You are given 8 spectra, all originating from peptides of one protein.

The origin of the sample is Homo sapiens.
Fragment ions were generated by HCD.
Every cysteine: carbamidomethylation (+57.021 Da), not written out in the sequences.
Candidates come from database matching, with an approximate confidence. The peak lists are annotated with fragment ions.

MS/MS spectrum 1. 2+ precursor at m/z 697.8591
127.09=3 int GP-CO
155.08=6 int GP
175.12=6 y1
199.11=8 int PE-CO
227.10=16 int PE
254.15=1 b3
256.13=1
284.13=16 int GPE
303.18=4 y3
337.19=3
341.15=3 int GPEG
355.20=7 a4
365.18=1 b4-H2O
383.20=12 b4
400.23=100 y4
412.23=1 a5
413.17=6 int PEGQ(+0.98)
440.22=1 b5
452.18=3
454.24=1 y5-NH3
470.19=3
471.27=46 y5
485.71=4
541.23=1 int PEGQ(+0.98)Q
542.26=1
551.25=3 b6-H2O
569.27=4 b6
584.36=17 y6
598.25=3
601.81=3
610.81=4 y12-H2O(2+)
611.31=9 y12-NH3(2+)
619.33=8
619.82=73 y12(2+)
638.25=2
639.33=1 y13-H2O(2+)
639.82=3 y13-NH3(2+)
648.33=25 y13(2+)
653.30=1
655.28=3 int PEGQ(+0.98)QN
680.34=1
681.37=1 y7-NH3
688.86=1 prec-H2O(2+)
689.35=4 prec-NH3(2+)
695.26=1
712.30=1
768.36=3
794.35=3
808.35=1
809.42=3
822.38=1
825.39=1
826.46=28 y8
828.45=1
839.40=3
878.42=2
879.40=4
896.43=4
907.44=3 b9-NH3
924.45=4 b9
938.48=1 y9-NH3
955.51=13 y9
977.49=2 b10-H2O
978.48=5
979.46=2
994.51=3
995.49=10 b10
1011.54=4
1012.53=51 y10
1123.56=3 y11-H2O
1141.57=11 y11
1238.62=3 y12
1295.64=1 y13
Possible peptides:
1) VGPEGQ(+0.98)QNLAPGAR, 0.99

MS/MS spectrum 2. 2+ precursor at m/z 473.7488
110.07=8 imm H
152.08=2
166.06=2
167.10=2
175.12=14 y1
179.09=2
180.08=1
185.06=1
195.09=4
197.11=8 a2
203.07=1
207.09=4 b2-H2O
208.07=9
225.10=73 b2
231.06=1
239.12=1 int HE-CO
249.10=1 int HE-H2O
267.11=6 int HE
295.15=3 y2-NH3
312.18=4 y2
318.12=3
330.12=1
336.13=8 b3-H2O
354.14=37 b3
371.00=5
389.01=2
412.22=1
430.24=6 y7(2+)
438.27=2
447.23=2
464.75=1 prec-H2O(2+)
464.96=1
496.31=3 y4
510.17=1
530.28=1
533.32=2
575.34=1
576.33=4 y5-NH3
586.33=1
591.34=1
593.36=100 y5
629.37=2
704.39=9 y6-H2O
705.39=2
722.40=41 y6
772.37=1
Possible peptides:
1) SHEPALHR, 0.99

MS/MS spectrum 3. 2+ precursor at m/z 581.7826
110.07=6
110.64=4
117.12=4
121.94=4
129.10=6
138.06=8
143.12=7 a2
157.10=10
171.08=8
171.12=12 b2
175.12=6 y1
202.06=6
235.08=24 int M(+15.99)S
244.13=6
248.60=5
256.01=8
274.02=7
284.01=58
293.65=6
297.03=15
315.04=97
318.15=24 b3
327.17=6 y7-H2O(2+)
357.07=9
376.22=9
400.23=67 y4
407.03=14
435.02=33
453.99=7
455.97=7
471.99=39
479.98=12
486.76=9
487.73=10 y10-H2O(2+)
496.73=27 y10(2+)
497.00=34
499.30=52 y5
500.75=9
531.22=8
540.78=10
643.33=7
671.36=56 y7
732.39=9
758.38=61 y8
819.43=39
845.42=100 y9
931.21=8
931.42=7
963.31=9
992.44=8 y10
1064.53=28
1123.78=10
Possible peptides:
1) VAM(+15.99)SSGDVPGAR, 0.99

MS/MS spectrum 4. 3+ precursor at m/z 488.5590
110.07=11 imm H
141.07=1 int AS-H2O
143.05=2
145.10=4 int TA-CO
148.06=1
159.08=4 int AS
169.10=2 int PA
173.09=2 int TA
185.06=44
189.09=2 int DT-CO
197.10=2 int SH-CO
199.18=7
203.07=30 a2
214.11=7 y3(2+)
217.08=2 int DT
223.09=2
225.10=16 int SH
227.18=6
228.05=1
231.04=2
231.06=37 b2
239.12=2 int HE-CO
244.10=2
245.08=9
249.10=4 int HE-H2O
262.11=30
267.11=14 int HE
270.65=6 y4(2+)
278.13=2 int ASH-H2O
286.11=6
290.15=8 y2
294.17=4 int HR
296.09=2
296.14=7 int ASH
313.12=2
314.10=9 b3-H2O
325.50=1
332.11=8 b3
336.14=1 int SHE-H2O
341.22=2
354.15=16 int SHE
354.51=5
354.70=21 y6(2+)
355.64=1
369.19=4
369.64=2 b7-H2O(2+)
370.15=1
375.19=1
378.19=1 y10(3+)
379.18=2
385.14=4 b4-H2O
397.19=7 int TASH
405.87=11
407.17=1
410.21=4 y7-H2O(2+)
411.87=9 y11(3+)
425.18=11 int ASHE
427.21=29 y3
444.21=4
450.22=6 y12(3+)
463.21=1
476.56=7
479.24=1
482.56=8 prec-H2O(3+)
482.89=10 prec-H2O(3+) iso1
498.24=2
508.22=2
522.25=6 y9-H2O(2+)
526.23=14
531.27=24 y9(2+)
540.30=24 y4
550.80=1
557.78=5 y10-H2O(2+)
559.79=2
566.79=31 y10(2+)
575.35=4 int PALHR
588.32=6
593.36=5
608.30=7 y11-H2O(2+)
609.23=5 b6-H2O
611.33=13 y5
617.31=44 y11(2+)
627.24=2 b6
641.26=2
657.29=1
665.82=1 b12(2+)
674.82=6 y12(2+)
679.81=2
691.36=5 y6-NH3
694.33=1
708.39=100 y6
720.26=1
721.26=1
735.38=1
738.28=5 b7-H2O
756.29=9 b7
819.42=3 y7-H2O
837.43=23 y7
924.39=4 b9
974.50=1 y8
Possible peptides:
1) DDTASHEPALHRD, 0.99

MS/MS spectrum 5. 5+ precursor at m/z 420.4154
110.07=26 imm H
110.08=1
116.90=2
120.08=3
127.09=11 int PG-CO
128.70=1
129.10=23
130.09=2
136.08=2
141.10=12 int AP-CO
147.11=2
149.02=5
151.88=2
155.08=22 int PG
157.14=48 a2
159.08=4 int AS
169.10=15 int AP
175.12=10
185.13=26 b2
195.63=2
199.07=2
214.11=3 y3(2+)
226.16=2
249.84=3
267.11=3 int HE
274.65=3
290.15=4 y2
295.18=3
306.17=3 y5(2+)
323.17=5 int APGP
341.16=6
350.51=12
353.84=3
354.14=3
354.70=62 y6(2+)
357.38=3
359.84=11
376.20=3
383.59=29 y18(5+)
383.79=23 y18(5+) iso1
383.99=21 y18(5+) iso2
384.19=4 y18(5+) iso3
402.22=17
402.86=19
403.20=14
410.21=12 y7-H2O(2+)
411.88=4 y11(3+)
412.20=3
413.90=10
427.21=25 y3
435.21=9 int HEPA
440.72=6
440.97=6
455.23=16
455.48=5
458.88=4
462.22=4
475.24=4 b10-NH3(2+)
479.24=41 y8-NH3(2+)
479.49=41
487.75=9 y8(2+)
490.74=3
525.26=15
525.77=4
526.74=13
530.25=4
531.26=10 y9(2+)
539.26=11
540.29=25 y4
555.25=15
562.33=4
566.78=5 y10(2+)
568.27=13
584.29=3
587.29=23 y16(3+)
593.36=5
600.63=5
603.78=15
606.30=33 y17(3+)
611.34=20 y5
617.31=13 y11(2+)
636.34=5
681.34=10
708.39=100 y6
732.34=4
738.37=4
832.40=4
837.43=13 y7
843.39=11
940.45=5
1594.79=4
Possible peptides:
1) LAPGPAKDDTASHEPALHRD, 0.99

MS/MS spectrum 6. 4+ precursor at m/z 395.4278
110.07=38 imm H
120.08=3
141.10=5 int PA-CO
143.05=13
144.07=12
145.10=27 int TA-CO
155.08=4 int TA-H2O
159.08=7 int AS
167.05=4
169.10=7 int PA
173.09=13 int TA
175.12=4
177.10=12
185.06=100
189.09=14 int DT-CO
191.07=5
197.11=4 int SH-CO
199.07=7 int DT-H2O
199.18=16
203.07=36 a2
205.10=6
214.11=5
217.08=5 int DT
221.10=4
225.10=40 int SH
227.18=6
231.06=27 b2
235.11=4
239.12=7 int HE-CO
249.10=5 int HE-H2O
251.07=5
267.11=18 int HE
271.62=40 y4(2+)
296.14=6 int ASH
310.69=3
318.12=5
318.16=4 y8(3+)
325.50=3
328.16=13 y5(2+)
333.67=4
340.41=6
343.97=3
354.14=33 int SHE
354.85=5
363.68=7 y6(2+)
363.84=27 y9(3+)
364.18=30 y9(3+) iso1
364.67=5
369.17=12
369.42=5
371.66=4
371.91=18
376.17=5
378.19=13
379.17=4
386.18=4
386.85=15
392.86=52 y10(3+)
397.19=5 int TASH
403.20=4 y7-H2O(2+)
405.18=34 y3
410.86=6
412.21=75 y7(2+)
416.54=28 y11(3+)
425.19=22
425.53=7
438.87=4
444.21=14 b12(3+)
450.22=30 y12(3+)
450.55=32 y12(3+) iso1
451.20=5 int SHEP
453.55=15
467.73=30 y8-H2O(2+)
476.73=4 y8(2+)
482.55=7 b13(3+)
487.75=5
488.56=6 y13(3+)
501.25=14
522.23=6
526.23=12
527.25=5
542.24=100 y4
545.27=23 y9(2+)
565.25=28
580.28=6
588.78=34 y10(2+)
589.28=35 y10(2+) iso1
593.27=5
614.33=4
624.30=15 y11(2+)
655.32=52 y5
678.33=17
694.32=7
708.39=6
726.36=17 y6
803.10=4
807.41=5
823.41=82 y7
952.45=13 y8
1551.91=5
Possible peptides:
1) DDTASHEPALHRDD, 0.99

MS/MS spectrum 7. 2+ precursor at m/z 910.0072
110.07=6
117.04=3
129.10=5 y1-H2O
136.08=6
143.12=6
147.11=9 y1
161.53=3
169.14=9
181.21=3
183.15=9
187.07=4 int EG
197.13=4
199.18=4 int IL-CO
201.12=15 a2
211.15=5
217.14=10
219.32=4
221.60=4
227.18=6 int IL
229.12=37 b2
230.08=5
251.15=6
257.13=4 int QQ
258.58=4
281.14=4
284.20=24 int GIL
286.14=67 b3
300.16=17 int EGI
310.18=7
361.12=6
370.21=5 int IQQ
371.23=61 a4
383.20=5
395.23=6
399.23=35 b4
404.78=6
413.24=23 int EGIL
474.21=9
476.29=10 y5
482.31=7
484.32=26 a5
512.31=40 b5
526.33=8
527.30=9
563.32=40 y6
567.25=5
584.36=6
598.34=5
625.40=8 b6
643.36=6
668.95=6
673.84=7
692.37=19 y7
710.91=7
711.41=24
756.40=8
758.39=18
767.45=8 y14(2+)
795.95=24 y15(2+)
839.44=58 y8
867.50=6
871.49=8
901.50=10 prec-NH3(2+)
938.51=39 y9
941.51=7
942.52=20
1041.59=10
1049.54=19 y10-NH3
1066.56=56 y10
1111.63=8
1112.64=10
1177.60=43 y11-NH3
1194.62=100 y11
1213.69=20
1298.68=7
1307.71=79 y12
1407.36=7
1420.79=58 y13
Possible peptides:
1) VEGILIQQVFESGGSKK, 0.99

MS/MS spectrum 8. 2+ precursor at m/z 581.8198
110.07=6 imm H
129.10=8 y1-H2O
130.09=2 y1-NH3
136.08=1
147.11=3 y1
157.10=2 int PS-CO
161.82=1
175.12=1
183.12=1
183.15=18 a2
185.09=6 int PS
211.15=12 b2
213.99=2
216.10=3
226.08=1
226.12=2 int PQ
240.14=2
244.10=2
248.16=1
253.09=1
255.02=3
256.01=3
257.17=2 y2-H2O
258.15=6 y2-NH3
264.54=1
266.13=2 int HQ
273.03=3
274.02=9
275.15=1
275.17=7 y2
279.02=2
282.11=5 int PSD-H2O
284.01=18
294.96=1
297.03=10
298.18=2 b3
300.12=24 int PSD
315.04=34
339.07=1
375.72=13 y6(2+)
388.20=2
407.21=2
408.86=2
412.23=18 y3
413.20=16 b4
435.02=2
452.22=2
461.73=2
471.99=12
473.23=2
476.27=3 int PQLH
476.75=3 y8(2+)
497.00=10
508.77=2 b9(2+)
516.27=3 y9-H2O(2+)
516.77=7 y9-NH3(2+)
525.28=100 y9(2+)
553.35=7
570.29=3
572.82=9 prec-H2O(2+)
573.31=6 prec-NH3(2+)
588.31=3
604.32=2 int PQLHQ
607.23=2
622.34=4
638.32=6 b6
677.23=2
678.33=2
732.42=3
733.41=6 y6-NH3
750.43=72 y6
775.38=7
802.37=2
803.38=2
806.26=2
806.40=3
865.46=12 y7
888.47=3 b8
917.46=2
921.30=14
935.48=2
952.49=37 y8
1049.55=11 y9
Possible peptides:
1) LPSDPQLHQK, 0.99

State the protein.
Autoimmune regulator (AIRE, O43918).

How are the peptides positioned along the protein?
VAMSSGDVPGAR (192-203), VEGILIQQVFESGGSKK (206-222), LPSDPQLHQK (285-294), VGPEGQQNLAPGAR (420-433), LAPGPAKDDTASHEPALHRD (495-514), DDTASHEPALHRD (502-514), DDTASHEPALHRDD (502-515), SHEPALHR (506-513).

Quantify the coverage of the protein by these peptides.
74 of its 545 residues (14%).